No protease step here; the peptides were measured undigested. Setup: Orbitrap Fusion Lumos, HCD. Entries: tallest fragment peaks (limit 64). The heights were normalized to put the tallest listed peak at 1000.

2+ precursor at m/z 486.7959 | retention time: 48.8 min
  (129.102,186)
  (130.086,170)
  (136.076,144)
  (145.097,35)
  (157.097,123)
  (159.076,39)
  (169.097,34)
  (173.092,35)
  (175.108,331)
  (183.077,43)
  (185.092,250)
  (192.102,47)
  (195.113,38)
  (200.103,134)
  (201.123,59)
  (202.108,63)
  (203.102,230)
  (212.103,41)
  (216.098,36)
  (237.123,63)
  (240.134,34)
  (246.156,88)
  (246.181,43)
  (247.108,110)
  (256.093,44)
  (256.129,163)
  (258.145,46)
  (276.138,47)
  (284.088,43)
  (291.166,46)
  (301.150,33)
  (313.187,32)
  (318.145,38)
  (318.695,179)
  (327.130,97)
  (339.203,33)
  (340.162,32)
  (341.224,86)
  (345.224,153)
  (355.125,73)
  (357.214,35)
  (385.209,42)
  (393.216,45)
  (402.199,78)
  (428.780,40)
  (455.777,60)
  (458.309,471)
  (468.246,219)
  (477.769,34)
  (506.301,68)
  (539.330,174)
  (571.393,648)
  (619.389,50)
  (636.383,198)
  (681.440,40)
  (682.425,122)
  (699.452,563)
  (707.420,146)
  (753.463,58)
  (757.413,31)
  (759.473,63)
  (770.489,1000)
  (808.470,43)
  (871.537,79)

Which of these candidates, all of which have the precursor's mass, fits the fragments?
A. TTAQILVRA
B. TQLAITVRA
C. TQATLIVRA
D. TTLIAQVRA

(A)
Looking at matched b and y ions, we get 9 for A, 3 for B, 7 for C and 5 for D.

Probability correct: 0.99
Identified fragments: 246.156 [y2]; 345.224 [y3]; 458.309 [y4]; 571.393 [y5]; 699.452 [y6]; 770.489 [y7]; 871.537 [y8]; 203.102 [b2]; 402.199 [b4]; 682.425 [y6-NH3]; 753.463 [y7-NH3]; 185.092 [b2-H2O]; 256.129 [b3-H2O]; 175.108 [a2]; 145.097 [int TA-CO]; 173.092 [int TA]; 200.103 [int AQ]; 301.150 [int TAQ]; 313.187 [int AQI]